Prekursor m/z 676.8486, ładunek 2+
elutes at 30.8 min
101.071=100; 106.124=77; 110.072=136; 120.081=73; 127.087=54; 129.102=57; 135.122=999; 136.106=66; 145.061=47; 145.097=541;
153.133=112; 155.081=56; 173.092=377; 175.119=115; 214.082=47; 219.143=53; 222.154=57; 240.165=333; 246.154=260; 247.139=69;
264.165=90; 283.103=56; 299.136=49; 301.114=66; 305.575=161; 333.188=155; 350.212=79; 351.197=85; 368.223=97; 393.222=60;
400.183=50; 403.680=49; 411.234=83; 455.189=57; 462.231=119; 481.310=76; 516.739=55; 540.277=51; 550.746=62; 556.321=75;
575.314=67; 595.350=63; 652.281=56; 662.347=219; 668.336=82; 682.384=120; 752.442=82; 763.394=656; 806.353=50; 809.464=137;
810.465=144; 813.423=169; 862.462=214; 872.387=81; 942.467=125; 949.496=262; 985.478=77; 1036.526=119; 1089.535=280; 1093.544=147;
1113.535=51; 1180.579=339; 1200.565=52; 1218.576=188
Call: K(+6)EFEMSNLQSK(+6)
Estimated probability: 99%
Error: -1.3 ppm
Share of listed intensity explained: 44%
Fragment assignments:
imm Q: 101.071
imm F: 120.081
y1-H2O: 135.122
y1-NH3: 136.106
y1: 153.133
y2-H2O: 222.154
y2: 240.165
b2-H2O: 246.154
b2-NH3: 247.139
b2: 264.165
y3-H2O: 350.212
y3-NH3: 351.197
y3: 368.223
b3-H2O: 393.222
b3: 411.234
y4: 481.310
b4: 540.277
y5: 595.350
precursor-NH3^2: 668.336
y6: 682.384
y7: 813.423
b7: 872.387
y8: 942.467
b8: 985.478
y9: 1089.535
b9: 1113.535
b10: 1200.565
y10: 1218.576

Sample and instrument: Sampled organism(s): Mus musculus. Recorded for this sample: treatment: pulsed SILAC heavy lysine diet. Proteins were digested with trypsin. Fragmented using HCD.